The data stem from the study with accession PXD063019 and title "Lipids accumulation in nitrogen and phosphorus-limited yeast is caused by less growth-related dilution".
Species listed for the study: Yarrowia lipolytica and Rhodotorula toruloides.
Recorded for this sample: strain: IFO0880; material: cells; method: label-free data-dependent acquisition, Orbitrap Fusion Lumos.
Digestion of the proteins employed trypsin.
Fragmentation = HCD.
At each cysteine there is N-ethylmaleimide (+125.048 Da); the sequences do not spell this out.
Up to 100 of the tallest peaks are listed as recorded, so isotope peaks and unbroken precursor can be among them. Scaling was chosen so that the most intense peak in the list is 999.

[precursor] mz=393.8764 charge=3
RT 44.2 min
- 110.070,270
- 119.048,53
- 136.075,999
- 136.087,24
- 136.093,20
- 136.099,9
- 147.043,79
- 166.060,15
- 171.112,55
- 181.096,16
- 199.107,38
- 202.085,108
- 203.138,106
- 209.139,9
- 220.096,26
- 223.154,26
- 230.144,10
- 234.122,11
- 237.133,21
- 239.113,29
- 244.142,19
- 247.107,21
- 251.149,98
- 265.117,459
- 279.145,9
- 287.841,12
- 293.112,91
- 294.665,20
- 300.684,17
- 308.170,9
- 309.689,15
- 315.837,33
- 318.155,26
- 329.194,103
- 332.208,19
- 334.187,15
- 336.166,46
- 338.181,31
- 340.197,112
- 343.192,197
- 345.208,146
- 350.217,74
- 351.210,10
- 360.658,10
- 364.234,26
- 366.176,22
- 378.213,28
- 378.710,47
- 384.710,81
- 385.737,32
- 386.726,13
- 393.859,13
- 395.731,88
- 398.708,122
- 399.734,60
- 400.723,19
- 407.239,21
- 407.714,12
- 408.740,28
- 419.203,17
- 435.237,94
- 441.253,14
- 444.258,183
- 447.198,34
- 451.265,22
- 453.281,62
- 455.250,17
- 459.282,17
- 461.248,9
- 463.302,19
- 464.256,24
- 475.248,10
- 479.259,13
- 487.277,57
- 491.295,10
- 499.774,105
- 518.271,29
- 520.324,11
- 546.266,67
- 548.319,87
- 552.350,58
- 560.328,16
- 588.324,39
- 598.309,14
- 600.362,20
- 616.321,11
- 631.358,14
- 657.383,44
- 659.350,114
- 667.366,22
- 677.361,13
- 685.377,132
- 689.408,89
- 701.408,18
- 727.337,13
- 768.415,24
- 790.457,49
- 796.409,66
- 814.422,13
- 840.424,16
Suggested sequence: YEPTHVIHLA
Probability: 99%
Also possible: none
Elemental formula: C55H82N14O15
Theoretical neutral mass: 1178.6084 Da
Precursor mass error: -0.9 ppm
Share of listed intensity explained: 65%
Protein's organism: Rhodotorula toruloides
Precursor neutral mass: 1178.607 Da
Cleavage: one end was not made by the enzyme
Stretches of unproven order: Y1-E2, L9-A10
Annotation:
110.070: immonium H
136.075: immonium Y
171.112: internal-PT-CO
181.096: internal-PT-H2O
199.107: internal-PT
203.138: y2
209.139: internal-HV-CO
223.154: internal-IH-CO
237.133: internal-HV
239.113: internal-TH
251.149: internal-IH
265.117: a2
293.112: b2
318.155: internal-PTH-H2O
336.166: internal-PTH
338.181: internal-THV
340.197: y3
345.208: y6++
350.217: internal-HVI
364.234: internal-IHL
386.726: y7-H2O++
395.731: y7++
435.237: internal-PTHV
444.258: y8++
451.265: internal-THVI
453.281: y4
463.302: internal-VIHL
487.277: internal-HVIH
499.774: y9-H2O++
548.319: internal-PTHVI
552.350: y5
685.377: internal-PTHVIH
689.408: y6
727.337: b6
790.457: y7
840.424: b7